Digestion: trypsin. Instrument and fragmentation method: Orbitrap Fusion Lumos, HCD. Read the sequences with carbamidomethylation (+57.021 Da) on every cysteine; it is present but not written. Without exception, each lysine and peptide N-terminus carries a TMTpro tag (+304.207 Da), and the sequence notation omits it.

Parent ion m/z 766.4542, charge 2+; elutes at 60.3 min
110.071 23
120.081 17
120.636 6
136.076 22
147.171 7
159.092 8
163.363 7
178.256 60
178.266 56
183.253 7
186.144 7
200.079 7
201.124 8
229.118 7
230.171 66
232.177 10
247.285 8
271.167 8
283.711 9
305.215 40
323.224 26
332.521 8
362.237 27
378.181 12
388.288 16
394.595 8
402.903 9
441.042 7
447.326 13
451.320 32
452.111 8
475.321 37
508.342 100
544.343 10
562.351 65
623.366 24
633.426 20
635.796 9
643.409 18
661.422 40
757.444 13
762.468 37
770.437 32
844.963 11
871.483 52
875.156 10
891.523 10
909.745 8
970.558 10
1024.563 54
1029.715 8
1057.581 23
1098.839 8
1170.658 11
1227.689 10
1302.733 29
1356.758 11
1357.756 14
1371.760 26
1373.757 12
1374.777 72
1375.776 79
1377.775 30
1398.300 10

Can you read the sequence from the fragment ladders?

A precursor at m/z 766.4542 with charge 2+ means a neutral mass of 1530.894 Da.

With water plus a proton (19.018) as the starting point, the y ladder from the C-terminus reads:
y1 451.320: +432.302 = K(+304.21)
y2 508.342: +57.022 = G
y3 623.366: +115.024 = D
y4 770.437: +147.071 = F
y5 871.483: +101.046 = T
y6 970.558: +99.075 = V
y7 1057.581: +87.023 = S
y8 1170.658: +113.077 = L/I
Step from the last y ion to MH+: 361.24 = G with the terminal +304.21

b series, reading in from the N-terminus, initial value a proton (1.007):
b1 362.237: +361.230 = G with the terminal +304.21
b2 475.321: +113.084 = L/I
b3 562.351: +87.030 = S
b4 661.422: +99.071 = V
b5 762.468: +101.046 = T
b7 1024.563: +262.095 = a gap, perhaps D + F, or M + M
From: last b ion; to: whole peptide (MH+ - H2O); difference: 489.33 = a gap, perhaps G + K(+304.21)

Spectrum assigned to GLSVTFDGK (calc. 1530.890 Da). These steps cannot tell L from I.

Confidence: confident, 99%
Assignments: 508.342 (y2), 562.351 (b3), 1024.563 (b7), 871.483 (y5), 661.422 (b4), 305.215 (cleaved tag), 762.468 (b5), 475.321 (b2), 770.437 (y4), 451.320 (y1), 362.237 (b1), 623.366 (y3), 1057.581 (y7), 633.426 (a4), 643.409 (b4-18), 120.081 (immonium F), 757.444 (parent-18^2), 447.326 (a2), 1170.658 (y8), 970.558 (y6), 891.523 (b6-18), 544.343 (b3-18), 201.124 (int. LS)